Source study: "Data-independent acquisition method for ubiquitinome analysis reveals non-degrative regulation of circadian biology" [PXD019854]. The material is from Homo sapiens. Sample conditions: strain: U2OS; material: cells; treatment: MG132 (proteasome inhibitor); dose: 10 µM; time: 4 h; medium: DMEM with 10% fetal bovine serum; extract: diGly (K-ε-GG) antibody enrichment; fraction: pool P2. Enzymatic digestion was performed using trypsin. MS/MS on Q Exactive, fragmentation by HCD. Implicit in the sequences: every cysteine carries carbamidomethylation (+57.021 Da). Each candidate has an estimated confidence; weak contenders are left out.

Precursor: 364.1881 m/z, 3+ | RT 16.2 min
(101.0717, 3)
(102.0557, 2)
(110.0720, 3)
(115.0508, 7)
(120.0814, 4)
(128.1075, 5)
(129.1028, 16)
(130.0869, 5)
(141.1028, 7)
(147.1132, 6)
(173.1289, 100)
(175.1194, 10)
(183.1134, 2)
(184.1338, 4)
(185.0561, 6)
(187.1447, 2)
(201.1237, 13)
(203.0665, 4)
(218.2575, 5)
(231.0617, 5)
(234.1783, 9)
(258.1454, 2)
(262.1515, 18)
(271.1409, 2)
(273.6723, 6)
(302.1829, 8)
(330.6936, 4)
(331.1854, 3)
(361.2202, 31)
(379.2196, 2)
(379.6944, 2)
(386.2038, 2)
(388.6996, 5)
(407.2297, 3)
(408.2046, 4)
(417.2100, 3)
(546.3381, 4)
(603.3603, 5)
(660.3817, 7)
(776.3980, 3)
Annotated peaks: 173.13: a2+, 361.22: y3+, 262.15: y2+, 201.12: b2+, 175.12: y1+, 302.18: y4++, 660.38: y5+, 231.06: internal DD, 603.36: y4+, 330.69: y5++, 203.07: internal DD-CO, 379.69: y6-NH3++, 183.11: b2-H2O+
Matches:
  SLDDGK[GG]VSR - almost certain
Explained intensity: 63% | Backbone bonds with an ion: 6 of 8 | Precursor neutral mass: 1089.542 Da | Residues whose order the peaks leave open: S1-L2